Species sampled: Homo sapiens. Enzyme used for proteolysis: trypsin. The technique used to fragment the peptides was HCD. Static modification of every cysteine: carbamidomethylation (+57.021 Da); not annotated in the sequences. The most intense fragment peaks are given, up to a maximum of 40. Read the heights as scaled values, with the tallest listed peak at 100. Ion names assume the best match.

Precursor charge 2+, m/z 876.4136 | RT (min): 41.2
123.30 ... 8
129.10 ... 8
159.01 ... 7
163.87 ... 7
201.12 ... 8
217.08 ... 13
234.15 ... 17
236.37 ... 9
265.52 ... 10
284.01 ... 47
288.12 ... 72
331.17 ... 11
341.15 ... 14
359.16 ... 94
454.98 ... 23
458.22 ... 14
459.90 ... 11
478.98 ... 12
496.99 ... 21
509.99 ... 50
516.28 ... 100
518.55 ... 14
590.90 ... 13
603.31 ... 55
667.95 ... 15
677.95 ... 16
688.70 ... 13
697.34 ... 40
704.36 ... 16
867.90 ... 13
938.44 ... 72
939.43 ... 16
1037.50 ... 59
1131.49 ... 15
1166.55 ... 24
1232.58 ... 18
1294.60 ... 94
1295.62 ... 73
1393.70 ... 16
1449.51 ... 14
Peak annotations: 129.10 y(1)-H2O, 217.08 b(2), 234.15 y(2), 288.12 b(3), 331.17 a(4), 341.15 b(4)-H2O, 359.16 b(4), 458.22 b(5), 516.28 y(5), 603.31 y(6), 697.34 y(14)^2, 704.36 y(7), 867.90 prec-NH3^2, 938.44 y(9), 1037.50 y(10), 1131.49 b(12)-H2O, 1166.55 y(11), 1294.60 y(13)
Proposed peptides:
  SEAAVGAEVSM[+15.9949]TSPGQSK (prob. 99%)
Chemical formula: C70H118N20O30S | Theoretical neutral mass: 1750.8043 Da | Precursor mass error: +4.7 ppm | Bond coverage: 11 of 17 | Observed mass: 1750.813 Da